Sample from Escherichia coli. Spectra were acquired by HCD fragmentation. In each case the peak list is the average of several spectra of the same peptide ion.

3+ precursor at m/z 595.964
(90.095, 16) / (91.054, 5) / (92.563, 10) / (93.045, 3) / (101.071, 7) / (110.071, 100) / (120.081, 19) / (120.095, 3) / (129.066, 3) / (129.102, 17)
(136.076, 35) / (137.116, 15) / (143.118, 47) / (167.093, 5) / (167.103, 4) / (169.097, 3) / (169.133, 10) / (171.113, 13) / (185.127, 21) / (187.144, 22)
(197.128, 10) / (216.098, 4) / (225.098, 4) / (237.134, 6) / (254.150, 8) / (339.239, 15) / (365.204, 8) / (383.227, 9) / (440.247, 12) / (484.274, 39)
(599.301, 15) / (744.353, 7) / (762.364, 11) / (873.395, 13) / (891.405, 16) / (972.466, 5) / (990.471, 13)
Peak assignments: 171.113 (b2), 169.097 (y3-H2O++), 254.150 (b3-H2O), 599.301 (b11-H2O++), 143.118 (a2), 110.071 (immonium H), 136.076 (immonium Y)
Top hit: GITINTSHVEYDTPTR[Dehydrated] - toss-up